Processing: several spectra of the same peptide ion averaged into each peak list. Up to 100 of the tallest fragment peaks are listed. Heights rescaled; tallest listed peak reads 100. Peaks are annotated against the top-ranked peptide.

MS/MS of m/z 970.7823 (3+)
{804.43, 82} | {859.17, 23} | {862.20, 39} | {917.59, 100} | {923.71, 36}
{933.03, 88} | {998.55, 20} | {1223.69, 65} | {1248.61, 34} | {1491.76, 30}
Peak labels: {"y6": 804.43, "y7": 917.59, "y12": 1491.76, "b16(2+)": 933.03}
Call: ELSHNITDFSFKEDNSEIQC(cam)QNVR
Reliability: 60%
Close rivals: none of these (40%)

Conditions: The sample analysed here came from Plasmodium falciparum. Frag. method: CID. Fragment m/z values are accurate only to about 0.5.